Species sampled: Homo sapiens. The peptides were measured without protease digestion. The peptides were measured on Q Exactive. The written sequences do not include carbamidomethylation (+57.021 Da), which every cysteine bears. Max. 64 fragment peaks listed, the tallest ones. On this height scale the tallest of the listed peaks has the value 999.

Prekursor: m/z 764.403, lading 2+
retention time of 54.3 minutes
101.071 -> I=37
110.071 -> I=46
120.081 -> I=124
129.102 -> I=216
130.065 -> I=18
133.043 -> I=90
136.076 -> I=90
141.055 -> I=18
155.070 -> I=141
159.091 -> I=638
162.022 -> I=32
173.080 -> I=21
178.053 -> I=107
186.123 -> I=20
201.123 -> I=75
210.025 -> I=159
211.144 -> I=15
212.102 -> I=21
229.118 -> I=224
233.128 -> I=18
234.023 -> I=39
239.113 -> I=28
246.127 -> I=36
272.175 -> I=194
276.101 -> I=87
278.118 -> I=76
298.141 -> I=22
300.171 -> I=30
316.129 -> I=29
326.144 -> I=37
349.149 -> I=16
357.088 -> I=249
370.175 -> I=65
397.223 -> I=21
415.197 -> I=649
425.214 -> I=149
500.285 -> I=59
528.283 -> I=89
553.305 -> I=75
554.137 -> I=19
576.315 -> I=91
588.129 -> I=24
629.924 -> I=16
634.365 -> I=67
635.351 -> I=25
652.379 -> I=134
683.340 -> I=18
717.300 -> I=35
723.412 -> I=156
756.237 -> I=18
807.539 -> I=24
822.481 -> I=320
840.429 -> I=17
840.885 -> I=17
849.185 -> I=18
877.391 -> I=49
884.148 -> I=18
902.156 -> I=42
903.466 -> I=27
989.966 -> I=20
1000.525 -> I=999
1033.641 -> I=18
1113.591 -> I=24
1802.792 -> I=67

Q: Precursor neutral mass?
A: 1526.791 Da, calculated as (m/z − 1.00728) × 2.

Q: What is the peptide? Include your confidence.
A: {"VEWIPNNVKVAVC": "secure, 99%"}

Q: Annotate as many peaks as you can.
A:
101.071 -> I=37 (unassigned)
110.071 -> I=46 (unassigned)
120.081 -> I=124 (unassigned)
129.102 -> I=216 (unassigned)
130.065 -> I=18 (unassigned)
133.043 -> I=90 (Imm-C(cam))
136.076 -> I=90 (unassigned)
141.055 -> I=18 (unassigned)
155.070 -> I=141 (unassigned)
159.091 -> I=638 (Imm-W)
162.022 -> I=32 (unassigned)
173.080 -> I=21 (unassigned)
178.053 -> I=107 (unassigned)
186.123 -> I=20 (unassigned)
201.123 -> I=75 (a2+)
210.025 -> I=159 (unassigned)
211.144 -> I=15 (internal IP)
212.102 -> I=21 (internal PN)
229.118 -> I=224 (b2+)
233.128 -> I=18 (unassigned)
234.023 -> I=39 (unassigned)
239.113 -> I=28 (unassigned)
246.127 -> I=36 (unassigned)
272.175 -> I=194 (internal WI-CO)
276.101 -> I=87 (unassigned)
278.118 -> I=76 (y2+)
298.141 -> I=22 (unassigned)
300.171 -> I=30 (internal WI)
316.129 -> I=29 (internal EW)
326.144 -> I=37 (internal PNN)
349.149 -> I=16 (y3+)
357.088 -> I=249 (unassigned)
370.175 -> I=65 (unassigned)
397.223 -> I=21 (internal WIP)
415.197 -> I=649 (b3+)
425.214 -> I=149 (internal PNNV)
500.285 -> I=59 (a4+)
528.283 -> I=89 (b4+)
553.305 -> I=75 (internal PNNVK)
554.137 -> I=19 (unassigned)
576.315 -> I=91 (y5+)
588.129 -> I=24 (unassigned)
629.924 -> I=16 (unassigned)
634.365 -> I=67 (unassigned)
635.351 -> I=25 (unassigned)
652.379 -> I=134 (internal PNNVKV)
683.340 -> I=18 (unassigned)
717.300 -> I=35 (unassigned)
723.412 -> I=156 (unassigned)
756.237 -> I=18 (unassigned)
807.539 -> I=24 (unassigned)
822.481 -> I=320 (unassigned)
840.429 -> I=17 (unassigned)
840.885 -> I=17 (unassigned)
849.185 -> I=18 (unassigned)
877.391 -> I=49 (unassigned)
884.148 -> I=18 (unassigned)
902.156 -> I=42 (unassigned)
903.466 -> I=27 (y8+)
989.966 -> I=20 (unassigned)
1000.525 -> I=999 (y9+)
1033.641 -> I=18 (unassigned)
1113.591 -> I=24 (y10+)
1802.792 -> I=67 (unassigned)